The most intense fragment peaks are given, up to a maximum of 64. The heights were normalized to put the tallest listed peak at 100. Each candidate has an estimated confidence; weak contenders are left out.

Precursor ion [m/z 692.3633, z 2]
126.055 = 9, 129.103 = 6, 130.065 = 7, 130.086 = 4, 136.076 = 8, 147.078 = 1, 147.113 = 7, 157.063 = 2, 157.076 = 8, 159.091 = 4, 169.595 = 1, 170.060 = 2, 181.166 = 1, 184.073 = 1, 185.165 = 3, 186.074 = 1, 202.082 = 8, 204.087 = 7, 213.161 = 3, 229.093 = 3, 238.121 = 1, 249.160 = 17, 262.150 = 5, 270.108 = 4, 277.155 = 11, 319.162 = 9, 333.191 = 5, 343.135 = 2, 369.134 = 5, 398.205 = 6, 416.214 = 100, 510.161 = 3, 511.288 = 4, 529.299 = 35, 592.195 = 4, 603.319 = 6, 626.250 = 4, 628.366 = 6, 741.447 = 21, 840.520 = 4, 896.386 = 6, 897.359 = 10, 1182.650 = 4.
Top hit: SNNNNVLVLPGDK (near certain, 99%)
Modifications: none
Formula: C58H98N18O21
Theoretical neutral mass: 1382.7154 Da
Error: -2.4 ppm
Explained intensity: 66%
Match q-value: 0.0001
From protein: Sodium-dependent phosphate transporter (PiT, Q7YUD6)
Residues: 330-342
Taxon: Plasmodium falciparum
Neutral mass: 1382.712 Da
Annotation: 147.113 (y1), 319.162 (y3), 416.214 (y4), 529.299 (y5), 628.366 (y6), 741.447 (y7), 840.520 (y8), 1182.650 (y11), 202.082 (b2), 129.103 (y1-H2O), 130.086 (y1-NH3), 398.205 (y4-H2O), 511.288 (y5-H2O), 184.073 (b2-H2O), 626.250 (b6-NH3), 185.165 (int(VL-CO)), 213.161 (int(VL)), 229.093 (int(NN)), 270.108 (int(PGD)), 343.135 (int(NNN))

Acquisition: The biological material was derived from Plasmodium falciparum 3D7. Sample conditions: strain: 3D7; material: schizont-stage parasites (saponin-lysed infected erythrocytes); treatment: vehicle (DMSO); time: 11 hours labelling, 34 to 45 hours post-invasion; medium: RPMI 1640 with Albumax II; extract: YnMyr-labelled proteins, neutravidin enriched. Digestion was done with trypsin. The peptides were measured on Q Exactive.